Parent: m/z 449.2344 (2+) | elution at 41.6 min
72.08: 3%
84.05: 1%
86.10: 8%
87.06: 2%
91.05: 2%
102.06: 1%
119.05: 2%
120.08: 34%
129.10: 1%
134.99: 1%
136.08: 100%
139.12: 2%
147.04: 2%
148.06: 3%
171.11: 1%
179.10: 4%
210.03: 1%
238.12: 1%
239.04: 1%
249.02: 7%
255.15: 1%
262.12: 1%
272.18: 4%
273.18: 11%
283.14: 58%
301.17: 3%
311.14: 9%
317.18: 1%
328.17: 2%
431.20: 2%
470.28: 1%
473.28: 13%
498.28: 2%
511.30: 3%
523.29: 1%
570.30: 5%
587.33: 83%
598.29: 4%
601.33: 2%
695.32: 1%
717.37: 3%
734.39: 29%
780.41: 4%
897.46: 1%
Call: YFNGRGLA (0.99)
Bonds covered: 4 of 7
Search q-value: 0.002
Neutral mass: 896.454 Da
Identified fragments:
* 136.08 = immonium Y
* 587.33 = y6+
* 283.14 = a2+
* 120.08 = immonium F
* 734.39 = y7+
* 473.28 = y5+
* 311.14 = b2+
* 86.10 = immonium L/I
* 570.30 = y6-NH3+
* 717.37 = y7-NH3+
* 328.17 = int. NGR
* 87.06 = immonium N
* 897.46 = parent+
* 695.32 = b6+
* 262.12 = int. FN
* 171.11 = int. GL

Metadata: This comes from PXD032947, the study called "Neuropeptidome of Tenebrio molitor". The material is from Tenebrio molitor. Digestion enzyme: none used. The instrument was Q Exactive.